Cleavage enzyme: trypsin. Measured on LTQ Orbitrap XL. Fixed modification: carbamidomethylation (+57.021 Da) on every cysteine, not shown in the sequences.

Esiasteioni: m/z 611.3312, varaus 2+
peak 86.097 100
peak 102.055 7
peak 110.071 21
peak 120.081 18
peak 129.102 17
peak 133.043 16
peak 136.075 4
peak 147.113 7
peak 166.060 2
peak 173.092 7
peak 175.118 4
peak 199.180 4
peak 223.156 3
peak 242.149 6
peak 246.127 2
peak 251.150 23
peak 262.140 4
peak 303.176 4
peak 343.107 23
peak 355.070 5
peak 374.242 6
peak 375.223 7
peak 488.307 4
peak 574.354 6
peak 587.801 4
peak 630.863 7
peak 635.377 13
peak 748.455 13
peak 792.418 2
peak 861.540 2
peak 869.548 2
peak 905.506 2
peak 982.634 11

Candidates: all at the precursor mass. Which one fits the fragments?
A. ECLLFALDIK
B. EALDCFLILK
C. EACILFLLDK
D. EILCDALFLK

Answer: C
Match counts for b and y ions: 3 for A, 1 for B, 7 for C and 1 for D.

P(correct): 99%
Fragment annotation:
- y1, 147.113
- y2, 262.140
- y3, 375.223
- y4, 488.307
- y5, 635.377
- y6, 748.455
- y7, 861.540
- y1-18, 129.102
- b3-18, 343.107
- a1, 102.055
- a2, 173.092
- int ILF, 374.242
- Imm-L/I, 86.097
- Imm-F, 120.081
- Imm-C(cam), 133.043